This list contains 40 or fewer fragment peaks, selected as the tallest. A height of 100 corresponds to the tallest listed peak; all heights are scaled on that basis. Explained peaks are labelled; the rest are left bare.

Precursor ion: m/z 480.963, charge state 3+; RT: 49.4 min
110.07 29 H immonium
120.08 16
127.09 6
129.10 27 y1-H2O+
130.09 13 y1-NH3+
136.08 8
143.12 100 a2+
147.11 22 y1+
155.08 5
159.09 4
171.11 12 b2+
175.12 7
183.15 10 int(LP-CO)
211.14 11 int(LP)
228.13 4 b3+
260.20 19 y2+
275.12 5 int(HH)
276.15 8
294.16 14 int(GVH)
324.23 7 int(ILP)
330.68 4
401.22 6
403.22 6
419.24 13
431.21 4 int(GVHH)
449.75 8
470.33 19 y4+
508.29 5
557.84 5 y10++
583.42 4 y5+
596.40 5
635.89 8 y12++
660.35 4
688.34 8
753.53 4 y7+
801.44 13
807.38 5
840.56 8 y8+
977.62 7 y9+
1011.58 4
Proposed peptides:
1. GIGVHHSGILPILK, very strong
Matched intensity: 71% | Cleavages seen: 10 of 13 | Protein match: Putative helicase Ski2 (tst, Q9BI21) | Species: Drosophila melanogaster | Neutral mass: 1439.867 Da | Order not fixed by the main ion series: G1-I2, G8-I9, P11-I12

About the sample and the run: The sample was sourced from Drosophila melanogaster. The sample: strain: w1118; material: ovary; genotype: wild type (control); time: 3-5 days old; treatment: Nxf3 immunoprecipitation; extract: anti-Nxf3 immunoprecipitate, on-bead trypsin digest. Proteins were cut into peptides with trypsin. The spectra come from Q Exactive HF, and fragmentation was by HCD.